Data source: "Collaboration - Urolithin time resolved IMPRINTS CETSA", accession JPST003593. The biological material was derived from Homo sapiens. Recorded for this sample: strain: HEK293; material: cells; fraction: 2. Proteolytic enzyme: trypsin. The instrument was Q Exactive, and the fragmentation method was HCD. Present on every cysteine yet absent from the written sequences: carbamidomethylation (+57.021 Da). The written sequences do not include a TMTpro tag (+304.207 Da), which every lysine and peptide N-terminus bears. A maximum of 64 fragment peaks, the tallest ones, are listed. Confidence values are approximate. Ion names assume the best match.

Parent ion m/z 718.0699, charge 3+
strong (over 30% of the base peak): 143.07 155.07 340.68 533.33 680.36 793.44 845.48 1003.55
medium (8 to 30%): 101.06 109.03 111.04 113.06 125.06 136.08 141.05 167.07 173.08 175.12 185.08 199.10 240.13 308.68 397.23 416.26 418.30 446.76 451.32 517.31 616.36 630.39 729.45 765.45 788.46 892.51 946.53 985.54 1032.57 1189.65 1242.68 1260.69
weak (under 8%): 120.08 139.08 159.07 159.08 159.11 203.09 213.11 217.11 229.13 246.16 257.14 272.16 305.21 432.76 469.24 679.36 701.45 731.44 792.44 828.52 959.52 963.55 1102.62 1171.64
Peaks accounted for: 175.12 = y1 +R | 246.16 = y2 +A | 416.26 = y4 +GI | 517.31 = y5 +T | 630.39 = y6 +I | 731.44 = y7 +T | 788.46 = y8 +G | 845.48 = y9 +G | 946.53 = y10 +T | 1003.55 = y11 +G | 1102.62 = y12 +V | 1189.65 = y13 +S | 1260.69 = y14 +A | 418.30 = b1 +L | 533.33 = b2 +D | 680.36 = b3 +M(+15.99) | 793.44 = b4 +L | 892.51 = b5 +V | 963.55 = b6 +A | 229.13 = y2-NH3 | 985.54 = y11-H2O | 1171.64 = y13-H2O | 1242.68 = y14-H2O | 616.36 = b3-CH4SO | 729.45 = b4-CH4SO | 828.52 = b5-CH4SO | 1032.57 = b7-H2O | 765.45 = a4 | 159.08 = int(AS) | 272.16 = int(GTI) | 305.21 = intact tag
First choice: LDM(+15.99)LVASVGTGGTITGIAR
Match confidence: 0.99
PTMs: oxidation on M3; Chemical formula: C86[13C]7H163N23[15N]2O30S; Precursor mass error: -0.7 ppm; Organism: Homo sapiens; Measured neutral mass: 2151.188 Da; Residues the ladder does not order: G16-I17